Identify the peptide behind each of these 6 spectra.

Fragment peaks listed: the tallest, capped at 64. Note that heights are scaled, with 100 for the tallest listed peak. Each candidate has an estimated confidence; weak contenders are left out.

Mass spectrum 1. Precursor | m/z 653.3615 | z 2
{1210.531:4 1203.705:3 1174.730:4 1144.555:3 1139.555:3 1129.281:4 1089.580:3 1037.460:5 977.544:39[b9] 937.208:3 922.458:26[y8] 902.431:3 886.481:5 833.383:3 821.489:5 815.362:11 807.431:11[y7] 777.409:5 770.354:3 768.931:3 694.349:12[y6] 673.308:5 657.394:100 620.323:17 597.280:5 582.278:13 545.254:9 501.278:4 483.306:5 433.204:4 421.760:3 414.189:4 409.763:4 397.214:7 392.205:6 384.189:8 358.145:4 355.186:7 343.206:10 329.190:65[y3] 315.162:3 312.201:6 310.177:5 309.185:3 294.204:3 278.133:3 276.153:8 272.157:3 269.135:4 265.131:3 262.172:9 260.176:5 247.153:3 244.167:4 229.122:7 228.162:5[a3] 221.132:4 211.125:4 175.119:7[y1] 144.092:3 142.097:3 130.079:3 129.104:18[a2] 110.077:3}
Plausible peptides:
1. GVVKDIIHDPGR: 90%
Calculated monoisotopic mass: 1304.7201 Da

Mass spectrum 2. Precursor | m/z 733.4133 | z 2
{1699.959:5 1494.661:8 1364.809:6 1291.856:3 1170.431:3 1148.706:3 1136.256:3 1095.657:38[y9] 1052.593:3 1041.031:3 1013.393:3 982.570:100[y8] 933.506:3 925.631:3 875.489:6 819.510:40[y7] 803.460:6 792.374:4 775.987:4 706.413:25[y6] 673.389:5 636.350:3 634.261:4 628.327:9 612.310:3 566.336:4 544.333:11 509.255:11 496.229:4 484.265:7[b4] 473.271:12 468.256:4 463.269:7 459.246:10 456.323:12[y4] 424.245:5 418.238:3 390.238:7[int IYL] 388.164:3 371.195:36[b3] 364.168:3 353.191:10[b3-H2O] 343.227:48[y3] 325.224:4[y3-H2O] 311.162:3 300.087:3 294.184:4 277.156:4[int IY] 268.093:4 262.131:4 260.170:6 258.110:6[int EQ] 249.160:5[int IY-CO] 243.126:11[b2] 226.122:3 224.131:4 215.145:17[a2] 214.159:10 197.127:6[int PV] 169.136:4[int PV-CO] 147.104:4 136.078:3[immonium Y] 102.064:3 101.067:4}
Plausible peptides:
1. LEQIYLYSLPVK: 99%
Calculated monoisotopic mass: 1464.8228 Da

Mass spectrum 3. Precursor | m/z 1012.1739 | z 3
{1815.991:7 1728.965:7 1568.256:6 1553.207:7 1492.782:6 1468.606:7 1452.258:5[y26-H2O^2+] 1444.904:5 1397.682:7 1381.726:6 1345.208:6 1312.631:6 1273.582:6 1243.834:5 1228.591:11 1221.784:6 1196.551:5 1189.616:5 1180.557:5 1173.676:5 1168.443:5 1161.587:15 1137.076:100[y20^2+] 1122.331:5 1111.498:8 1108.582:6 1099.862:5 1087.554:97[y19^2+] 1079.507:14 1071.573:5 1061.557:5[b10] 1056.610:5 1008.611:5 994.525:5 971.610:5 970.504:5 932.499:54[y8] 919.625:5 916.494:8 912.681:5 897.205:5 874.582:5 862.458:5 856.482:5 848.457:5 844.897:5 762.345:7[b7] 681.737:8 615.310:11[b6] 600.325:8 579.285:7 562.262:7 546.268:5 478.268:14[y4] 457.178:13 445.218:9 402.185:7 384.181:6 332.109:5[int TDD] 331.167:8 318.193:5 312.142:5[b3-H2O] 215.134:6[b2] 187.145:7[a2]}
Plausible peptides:
1. ITDDGLFVTVVNSIERDDIPVEEGFVR: 90%
Calculated monoisotopic mass: 3033.5295 Da

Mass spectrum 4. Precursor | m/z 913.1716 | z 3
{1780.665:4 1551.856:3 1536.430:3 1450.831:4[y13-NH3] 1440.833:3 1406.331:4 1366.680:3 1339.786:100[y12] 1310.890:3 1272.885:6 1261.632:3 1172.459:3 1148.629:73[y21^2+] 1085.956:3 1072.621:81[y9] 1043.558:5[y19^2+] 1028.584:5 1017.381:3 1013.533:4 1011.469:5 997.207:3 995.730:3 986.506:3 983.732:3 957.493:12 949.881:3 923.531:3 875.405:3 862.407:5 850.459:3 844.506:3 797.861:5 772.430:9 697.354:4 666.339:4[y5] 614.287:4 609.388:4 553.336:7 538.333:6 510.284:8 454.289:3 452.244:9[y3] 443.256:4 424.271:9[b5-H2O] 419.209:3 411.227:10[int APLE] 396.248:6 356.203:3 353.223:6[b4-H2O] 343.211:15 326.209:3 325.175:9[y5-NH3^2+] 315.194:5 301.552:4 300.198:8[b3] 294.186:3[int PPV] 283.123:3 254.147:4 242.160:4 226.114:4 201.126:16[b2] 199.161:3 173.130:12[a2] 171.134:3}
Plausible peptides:
1. TVVAAPLEAVFDGKPGLPPVITINYR: 90%
Calculated monoisotopic mass: 2736.5214 Da

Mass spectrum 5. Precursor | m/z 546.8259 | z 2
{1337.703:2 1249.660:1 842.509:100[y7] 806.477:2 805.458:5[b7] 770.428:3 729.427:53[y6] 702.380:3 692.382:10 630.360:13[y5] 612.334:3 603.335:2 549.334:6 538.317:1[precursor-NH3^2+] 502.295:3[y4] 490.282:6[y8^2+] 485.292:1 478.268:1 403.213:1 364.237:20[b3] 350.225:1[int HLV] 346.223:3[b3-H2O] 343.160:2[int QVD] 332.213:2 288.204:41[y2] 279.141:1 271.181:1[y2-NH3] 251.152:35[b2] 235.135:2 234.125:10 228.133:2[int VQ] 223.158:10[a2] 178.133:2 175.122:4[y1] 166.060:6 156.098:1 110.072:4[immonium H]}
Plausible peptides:
1. LHLVQVDLR: 98%
Calculated monoisotopic mass: 1091.6451 Da

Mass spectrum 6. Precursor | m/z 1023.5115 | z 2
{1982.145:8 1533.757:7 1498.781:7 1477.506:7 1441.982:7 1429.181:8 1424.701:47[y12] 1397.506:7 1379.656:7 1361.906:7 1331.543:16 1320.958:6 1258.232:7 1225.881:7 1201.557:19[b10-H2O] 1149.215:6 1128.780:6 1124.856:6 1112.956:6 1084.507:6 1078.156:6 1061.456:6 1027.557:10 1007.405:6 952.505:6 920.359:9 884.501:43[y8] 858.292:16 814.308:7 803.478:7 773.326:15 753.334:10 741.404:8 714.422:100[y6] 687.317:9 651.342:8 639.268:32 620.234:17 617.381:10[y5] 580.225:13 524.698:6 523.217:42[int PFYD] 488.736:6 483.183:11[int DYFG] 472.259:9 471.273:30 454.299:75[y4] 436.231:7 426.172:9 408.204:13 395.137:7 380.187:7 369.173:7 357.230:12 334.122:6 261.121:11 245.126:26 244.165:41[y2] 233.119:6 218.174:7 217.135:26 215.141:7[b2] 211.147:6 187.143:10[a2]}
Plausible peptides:
1. TLPFYDDYFGIPYPLPK: 90%
Calculated monoisotopic mass: 2045.0186 Da

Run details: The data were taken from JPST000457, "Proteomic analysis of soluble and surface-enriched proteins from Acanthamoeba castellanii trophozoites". The study profiles proteins of Acanthamoeba castellanii trophozoites to find candidates for immunodiagnosis and host infection. Soluble and surface-enriched protein fractions were separated by SDS-PAGE, and excised gel bands were analysed by LC-MS/MS. Trophozoite soluble and surface-enriched protein fractions separated by SDS-PAGE; excised bands in-gel digested; peptides analysed by nanoESI LC-MS/MS. The protease here was trypsin.